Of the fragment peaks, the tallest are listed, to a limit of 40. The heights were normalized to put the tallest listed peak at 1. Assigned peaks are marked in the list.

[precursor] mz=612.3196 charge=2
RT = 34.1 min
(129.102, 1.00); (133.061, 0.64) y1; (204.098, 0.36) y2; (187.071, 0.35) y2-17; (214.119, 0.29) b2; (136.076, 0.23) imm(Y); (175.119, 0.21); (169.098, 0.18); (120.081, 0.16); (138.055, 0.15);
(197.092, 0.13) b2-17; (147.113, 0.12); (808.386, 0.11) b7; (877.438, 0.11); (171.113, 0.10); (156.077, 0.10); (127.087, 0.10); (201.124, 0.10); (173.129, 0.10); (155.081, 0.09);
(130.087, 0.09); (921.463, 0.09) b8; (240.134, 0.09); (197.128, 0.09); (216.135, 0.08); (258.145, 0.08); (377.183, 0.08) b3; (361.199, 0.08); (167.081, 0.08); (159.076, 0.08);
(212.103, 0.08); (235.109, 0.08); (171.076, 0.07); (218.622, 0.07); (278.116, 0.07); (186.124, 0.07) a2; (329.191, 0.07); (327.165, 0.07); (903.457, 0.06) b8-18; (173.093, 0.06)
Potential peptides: {"VNYSKESLVAN": 0.99}
Modified residues: none
Calculated mass: 1222.6194 Da
Precursor error: +4.3 ppm
Explained intensity: 39%
Order taken from the database: V1-N2, S4-S7

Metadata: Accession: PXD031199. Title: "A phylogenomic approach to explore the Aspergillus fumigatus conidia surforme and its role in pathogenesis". Sample details: material: conidial surface peptides (trypsin shaving); medium: potato dextrose agar. The protein sample was treated with trypsin for digestion. What were the spectra measured on? Q Exactive HF.